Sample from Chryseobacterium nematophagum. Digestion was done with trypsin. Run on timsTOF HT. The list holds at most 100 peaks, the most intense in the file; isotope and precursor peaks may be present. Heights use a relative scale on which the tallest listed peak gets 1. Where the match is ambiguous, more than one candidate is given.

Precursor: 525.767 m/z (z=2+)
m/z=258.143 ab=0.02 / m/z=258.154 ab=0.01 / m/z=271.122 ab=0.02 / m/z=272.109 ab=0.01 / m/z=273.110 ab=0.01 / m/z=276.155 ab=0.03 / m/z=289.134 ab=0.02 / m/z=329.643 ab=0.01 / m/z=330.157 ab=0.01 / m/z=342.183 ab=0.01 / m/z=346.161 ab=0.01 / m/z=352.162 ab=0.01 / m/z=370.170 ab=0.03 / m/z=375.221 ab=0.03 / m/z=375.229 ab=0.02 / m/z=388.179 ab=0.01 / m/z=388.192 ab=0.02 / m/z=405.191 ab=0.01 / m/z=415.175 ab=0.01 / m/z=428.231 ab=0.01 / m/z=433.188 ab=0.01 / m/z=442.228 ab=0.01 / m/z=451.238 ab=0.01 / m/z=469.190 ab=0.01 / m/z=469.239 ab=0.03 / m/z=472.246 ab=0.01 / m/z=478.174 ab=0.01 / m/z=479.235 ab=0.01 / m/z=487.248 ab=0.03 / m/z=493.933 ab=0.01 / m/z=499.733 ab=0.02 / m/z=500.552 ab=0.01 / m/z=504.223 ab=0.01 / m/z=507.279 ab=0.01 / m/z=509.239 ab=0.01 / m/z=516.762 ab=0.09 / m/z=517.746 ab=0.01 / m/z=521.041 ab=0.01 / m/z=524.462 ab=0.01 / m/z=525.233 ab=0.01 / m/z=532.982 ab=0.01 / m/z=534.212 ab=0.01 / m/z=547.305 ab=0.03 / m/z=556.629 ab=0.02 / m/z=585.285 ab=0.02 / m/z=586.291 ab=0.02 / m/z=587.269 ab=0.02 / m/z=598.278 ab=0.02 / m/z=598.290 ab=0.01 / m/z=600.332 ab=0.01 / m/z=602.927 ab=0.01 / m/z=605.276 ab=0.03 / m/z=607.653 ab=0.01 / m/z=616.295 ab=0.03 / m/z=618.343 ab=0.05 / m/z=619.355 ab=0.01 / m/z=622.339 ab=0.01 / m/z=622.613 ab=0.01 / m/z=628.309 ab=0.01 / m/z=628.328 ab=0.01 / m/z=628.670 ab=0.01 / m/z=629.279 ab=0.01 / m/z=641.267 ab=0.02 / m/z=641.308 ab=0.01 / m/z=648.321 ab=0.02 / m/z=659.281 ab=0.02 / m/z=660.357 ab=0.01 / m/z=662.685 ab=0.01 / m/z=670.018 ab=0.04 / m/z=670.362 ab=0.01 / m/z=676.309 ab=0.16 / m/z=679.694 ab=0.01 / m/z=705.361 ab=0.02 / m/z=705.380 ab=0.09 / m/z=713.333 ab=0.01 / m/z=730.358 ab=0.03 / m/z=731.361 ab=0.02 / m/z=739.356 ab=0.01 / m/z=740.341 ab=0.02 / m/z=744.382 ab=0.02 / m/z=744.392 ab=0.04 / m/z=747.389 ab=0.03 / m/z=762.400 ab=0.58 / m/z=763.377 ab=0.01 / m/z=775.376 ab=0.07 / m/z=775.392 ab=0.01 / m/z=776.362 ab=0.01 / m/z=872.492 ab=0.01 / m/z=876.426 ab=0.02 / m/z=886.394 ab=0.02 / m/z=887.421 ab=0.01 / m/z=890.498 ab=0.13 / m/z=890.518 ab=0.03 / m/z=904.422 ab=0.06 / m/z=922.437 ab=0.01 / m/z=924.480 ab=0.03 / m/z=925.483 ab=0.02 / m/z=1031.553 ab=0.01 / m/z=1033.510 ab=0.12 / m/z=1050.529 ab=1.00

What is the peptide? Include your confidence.
C(cam)KGSATAVEK (prob. 0.99)

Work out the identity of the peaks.
258.143: y2-H2O; 271.122: b2-H2O; 272.109: b2-NH3; 276.155: y2; 289.134: b2; 346.161: b3; 375.221: y3; 388.192: b8(2+); 405.191: a4; 415.175: b4-H2O; 433.188: b4; 504.223: b5; 516.762: precursor-H2O(2+); 547.305: y5; 587.269: b6-H2O; 600.332: y6-H2O; 605.276: b6; 618.343: y6; 659.281: b7-NH3; 676.309: b7; 705.380: y7; 744.392: y8-H2O; 762.400: y8; 775.376: b8; 872.492: y9-H2O; 876.426: a9; 890.498: y9; 904.422: b9; 1050.529: precursor

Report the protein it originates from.
Gingipain domain-containing protein (D1632_07895, A0A3M7L9W7), residues 1293 to 1302 (not unique: other genes encoding it, 1).

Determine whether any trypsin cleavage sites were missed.
Total missed: 1 (after K2).